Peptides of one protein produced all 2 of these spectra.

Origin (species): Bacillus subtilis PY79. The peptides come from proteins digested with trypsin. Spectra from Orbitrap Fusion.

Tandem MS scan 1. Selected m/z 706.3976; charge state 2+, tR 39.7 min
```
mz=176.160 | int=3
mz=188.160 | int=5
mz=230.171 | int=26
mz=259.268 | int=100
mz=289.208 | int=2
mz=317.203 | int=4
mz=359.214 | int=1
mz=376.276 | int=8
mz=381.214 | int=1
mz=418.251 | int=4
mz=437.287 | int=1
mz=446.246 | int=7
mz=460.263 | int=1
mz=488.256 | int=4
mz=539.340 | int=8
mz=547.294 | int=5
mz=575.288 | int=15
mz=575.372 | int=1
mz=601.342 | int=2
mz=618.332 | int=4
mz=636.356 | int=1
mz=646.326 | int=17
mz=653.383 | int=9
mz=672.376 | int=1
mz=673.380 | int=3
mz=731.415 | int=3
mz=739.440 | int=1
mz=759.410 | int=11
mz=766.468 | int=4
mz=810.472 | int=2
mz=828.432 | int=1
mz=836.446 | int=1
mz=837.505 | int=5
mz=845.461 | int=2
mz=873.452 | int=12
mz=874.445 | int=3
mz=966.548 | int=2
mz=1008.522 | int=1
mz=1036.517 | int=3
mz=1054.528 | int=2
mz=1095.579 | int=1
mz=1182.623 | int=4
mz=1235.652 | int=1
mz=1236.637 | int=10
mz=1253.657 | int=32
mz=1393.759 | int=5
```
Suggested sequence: (tmt)-SEEALNYK(tmt)
Match confidence: very strong
Assigned peaks: intact tag 230.17, a1+ 289.21, b1+ 317.20, y1+ 376.28, a2+ 418.25, b2+ 446.25, y2+ 539.34, a3+ 547.29, b3+ 575.29, a4+ 618.33, y3-NH3+ 636.36, b4+ 646.33, y3+ 653.38, a5+ 731.42, b5+ 759.41, y4+ 766.47, y5+ 837.51, a6+ 845.46, b6+ 873.45, y6+ 966.55, a7+ 1008.52, b7+ 1036.52

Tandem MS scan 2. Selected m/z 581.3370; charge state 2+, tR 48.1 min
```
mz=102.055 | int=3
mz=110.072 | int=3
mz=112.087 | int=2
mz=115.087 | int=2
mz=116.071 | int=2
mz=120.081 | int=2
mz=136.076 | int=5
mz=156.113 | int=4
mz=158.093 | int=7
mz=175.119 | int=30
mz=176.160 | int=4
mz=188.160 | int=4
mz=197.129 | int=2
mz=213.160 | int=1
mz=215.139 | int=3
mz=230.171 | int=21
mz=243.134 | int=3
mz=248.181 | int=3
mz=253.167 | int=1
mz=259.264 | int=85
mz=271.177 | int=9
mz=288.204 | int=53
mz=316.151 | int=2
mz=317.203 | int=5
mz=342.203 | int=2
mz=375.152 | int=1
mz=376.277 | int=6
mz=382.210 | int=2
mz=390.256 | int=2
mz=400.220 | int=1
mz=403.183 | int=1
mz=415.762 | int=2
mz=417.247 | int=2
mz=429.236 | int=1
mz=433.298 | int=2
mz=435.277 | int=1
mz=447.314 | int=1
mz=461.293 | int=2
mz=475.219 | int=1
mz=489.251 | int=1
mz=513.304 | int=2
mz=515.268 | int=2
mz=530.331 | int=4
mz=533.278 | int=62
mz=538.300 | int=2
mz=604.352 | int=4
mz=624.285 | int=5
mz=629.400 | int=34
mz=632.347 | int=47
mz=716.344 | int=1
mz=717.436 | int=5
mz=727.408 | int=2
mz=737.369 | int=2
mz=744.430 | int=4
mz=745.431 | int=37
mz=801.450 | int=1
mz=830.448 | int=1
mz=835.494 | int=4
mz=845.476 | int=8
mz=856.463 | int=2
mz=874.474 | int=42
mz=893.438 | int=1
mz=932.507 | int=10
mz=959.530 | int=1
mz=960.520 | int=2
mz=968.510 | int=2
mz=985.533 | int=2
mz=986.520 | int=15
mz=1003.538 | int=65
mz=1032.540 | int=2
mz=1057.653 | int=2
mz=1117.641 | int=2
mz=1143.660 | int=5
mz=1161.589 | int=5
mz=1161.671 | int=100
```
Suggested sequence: (tmt)-STDVLEIR
Match confidence: very strong
Assigned peaks: E immonium 102.06, R-NH3 immonium 112.09, y1-NH3+ 158.09, y1+ 175.12, int VL 213.16, int LE-CO 215.14, intact tag 230.17, int LE 243.13, y2-NH3+ 271.18, y2+ 288.20, int TDV 316.15, b1+ 317.20, int VLE 342.20, a2+ 390.26, y3-NH3+ 400.22, y3+ 417.25, int TDVL 429.24, y4-NH3+ 513.30, b3-H2O+ 515.27, y4+ 530.33, b3+ 533.28, a4+ 604.35, y5+ 629.40, b4+ 632.35, a5+ 717.44, y6+ 744.43, b5+ 745.43, y7+ 845.48, b6-H2O+ 856.46, b6+ 874.47, p+ 1161.67

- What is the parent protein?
  Pyruvate kinase (pyk, P80885).

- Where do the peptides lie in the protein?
  STDVLEIR (197-204), SEEALNYK (335-342).

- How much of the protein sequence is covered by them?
  16 of 585 residues (3%).